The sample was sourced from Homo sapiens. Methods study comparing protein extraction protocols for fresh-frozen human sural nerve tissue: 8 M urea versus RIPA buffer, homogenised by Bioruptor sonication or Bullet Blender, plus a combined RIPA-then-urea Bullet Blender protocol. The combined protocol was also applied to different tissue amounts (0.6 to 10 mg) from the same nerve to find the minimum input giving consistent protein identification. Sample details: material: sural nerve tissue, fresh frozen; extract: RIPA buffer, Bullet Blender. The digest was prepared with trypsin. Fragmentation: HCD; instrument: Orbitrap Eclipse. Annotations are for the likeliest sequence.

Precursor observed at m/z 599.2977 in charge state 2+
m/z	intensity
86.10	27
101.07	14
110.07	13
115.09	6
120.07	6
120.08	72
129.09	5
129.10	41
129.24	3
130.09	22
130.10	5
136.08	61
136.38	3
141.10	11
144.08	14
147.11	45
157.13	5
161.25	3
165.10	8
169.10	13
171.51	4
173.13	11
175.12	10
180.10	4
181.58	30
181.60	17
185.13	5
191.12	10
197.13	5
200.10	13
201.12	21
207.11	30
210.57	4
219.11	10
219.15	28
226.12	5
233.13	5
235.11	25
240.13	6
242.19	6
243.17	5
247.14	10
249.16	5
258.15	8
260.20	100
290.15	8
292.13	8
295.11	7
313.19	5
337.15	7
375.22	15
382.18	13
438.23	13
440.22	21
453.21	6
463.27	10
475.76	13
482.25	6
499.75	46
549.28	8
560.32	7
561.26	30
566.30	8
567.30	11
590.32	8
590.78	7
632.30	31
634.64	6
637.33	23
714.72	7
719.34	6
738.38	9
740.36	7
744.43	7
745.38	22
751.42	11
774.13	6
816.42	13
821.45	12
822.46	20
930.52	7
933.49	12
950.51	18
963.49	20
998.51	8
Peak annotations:
mz,ion
147.11,y1
561.26,y5
632.30,y6
745.38,y7
816.42,y8
963.49,y9
482.25,y9++
235.11,b2
382.18,b3
453.21,b4
566.30,b5
637.33,b6
129.10,y1-H2O
130.09,y1-NH3
207.11,a2
590.78,precursor-NH3++
290.15,internal AFA
313.19,internal ALAG
86.10,immonium L/I
101.07,immonium Q
120.08,immonium F
136.08,immonium Y
Peptide: YAFALAGNQDK (99%)
Molecular formula: C54H80N14O17
Theoretical neutral mass: 1196.5826 Da
Cleavages seen: 6 of 10
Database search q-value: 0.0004
Taxon: Homo sapiens
Precursor neutral mass: 1196.581 Da
Termini: one end was not made by the enzyme
Residues the ladder does not order: Y1-A2, G7-D10